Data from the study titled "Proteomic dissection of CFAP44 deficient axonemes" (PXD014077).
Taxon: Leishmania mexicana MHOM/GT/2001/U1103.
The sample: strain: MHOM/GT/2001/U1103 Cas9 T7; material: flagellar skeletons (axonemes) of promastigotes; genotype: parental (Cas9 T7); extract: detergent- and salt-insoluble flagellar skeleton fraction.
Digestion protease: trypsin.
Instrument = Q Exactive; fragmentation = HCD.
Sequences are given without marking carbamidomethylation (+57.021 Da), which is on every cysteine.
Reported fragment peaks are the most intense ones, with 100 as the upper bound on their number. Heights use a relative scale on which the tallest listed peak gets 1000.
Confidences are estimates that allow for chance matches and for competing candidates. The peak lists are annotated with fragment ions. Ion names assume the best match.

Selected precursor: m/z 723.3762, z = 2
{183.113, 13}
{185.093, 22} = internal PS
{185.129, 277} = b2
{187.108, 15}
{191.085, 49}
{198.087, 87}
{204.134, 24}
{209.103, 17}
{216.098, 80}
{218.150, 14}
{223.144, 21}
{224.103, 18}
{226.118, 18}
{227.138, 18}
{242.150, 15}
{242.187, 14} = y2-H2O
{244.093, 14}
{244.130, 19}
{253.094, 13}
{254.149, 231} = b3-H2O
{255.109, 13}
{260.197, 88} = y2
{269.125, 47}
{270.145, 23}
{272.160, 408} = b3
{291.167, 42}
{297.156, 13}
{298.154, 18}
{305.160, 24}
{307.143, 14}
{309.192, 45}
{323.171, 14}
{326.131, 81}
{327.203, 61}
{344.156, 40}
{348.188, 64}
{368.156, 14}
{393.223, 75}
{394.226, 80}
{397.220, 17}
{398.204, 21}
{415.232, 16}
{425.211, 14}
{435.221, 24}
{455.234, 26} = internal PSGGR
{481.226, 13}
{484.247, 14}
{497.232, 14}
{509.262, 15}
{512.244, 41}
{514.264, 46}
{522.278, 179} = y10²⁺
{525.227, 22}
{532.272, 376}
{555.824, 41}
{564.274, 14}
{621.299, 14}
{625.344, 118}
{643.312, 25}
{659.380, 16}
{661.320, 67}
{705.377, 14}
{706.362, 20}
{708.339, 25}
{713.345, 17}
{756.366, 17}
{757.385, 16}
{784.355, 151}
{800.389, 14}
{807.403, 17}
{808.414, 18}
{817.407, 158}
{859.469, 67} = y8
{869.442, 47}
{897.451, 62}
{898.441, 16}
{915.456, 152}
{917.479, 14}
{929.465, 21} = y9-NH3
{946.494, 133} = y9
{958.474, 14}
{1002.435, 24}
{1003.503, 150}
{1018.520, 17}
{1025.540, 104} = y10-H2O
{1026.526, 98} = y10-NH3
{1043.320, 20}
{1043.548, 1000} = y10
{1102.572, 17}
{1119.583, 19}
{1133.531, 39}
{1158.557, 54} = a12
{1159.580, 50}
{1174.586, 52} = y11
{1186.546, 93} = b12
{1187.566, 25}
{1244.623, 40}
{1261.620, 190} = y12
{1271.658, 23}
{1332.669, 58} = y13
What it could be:
1) IASMPSGGREAELK 99%
Mass error: +2.4 ppm; Intensity explained: 49%; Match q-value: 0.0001; Protein's organism: Leishmania mexicana; Neutral mass: 1444.738 Da